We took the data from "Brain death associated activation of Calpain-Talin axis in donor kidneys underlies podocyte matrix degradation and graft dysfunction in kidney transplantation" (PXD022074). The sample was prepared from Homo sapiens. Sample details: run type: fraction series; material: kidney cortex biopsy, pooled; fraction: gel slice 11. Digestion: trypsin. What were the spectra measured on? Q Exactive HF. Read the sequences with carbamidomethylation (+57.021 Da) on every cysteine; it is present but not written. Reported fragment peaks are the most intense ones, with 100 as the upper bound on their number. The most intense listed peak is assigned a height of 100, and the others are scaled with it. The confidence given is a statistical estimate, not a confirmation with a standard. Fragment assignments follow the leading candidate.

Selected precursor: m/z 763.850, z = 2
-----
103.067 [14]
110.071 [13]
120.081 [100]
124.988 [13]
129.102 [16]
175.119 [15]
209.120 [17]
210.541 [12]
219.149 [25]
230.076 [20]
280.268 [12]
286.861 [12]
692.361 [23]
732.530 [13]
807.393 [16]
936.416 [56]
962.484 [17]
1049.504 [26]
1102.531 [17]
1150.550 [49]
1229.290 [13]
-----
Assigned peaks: immonium F (120.08), y1 (175.12), b3 (230.08), y5 (692.36), y6 (807.39), y7 (936.42), y8 (1049.50), y9 (1150.55)
Best hit: DGGFTLEDICMLR (confident)
Calculated monoisotopic mass: 1525.6905 Da
Explained intensity: 61%
Bond coverage: 7 of 12
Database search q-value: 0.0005
Protein match: Phosphatidylinositol-3,5-bisphosphate 3-phosphatase MTMR14 (MTMR14, Q8NCE2)
Protein's organism: Homo sapiens
Measured neutral mass: 1525.685 Da
Stretches of unproven order: D1-G3, I9-L12